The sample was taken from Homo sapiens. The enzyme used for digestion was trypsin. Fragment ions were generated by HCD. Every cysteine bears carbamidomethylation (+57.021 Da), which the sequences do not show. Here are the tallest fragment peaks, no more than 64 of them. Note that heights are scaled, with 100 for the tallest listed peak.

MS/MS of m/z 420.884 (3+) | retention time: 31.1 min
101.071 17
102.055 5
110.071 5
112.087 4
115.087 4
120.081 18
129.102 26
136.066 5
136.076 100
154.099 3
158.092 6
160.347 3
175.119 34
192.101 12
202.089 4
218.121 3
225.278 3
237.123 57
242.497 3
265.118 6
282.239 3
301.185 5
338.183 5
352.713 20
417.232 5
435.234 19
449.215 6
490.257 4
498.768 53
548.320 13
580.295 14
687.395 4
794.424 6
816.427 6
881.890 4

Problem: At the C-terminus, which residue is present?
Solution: R (arginine).

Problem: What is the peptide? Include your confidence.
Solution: TYYERLPYR
P(correct): 99%

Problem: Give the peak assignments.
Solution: 175.119 is y1 +R, 338.183 is y2 +Y, 435.234 is y3 +P, 218.121 is y3^2, 548.320 is y4 +L, 352.713 is y5^2 +R, 417.232 is y6^2 +E, 498.768 is y7^2 +Y, 580.295 is y8^2 +Y, 265.118 is b2 +TY, 158.092 is y1-NH3, 687.395 is y5-NH3, 816.427 is y6-NH3, 490.257 is y7-NH3^2, 237.123 is a2, 449.215 is internal-YER, 102.055 is imm. E, 112.087 is imm. R-NH3, 136.076 is imm. Y

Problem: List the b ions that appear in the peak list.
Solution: b2.

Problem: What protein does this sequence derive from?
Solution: CWF19-like protein 1 (CWF19L1, Q69YN2), residues 200 to 208.

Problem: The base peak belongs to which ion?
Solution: The ion imm. Y accounts for m/z 136.076: the immonium ion of tyrosine.